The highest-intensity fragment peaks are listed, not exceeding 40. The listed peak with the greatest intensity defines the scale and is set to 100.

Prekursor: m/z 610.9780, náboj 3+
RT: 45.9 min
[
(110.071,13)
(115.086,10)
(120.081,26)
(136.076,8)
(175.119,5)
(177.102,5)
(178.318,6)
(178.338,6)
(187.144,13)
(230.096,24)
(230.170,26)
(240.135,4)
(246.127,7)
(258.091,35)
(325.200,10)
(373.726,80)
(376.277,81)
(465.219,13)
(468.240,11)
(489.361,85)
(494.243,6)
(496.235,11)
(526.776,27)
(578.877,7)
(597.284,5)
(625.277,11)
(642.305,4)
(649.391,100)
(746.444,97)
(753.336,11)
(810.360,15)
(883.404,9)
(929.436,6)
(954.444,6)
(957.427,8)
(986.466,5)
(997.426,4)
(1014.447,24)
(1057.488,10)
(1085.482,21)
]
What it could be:
- MGLGHEQGFGAPC[+57.0215]LK[+229.1629] (very high, 99%)
Modified residues: carbamidomethylation on C13 and a TMT 6/10/11-plex tag on K15
Elemental formula: C77[13C]4H128N21[15N]O22S2
Theoretical neutral mass: 1829.9120 Da
Precursor error: +0.1 ppm
Explained intensity: 84%
Bonds covered: 10 of 14
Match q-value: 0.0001
Source protein: Testin (TES, Q9UGI8)
Species: Homo sapiens
Precursor neutral mass: 1829.912 Da
Order taken from the database: M1-H5
Peaks accounted for: imm H 110.071, imm F 120.081, int(PC[+57.0215]-CO) 230.096, intact tag 230.170, int(PC[+57.0215]) 258.091, y3^2 325.200, y4^2 373.726, y1 376.277, a5 468.240, y2 489.361, b5 496.235, a6 597.284, b6 625.277, y3 649.391, y4 746.444, b7 753.336, b8 810.360, a9 929.436, b9 957.427, b10-NH3 997.426, b10 1014.447, a11 1057.488, b11 1085.482

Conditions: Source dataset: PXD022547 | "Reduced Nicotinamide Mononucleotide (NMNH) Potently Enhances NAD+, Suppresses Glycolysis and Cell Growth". Origin (species): Homo sapiens. Sample conditions: material: cultured cells. The proteins were cleaved with trypsin. Fragmentation by HCD; spectra measured on Orbitrap Fusion Lumos.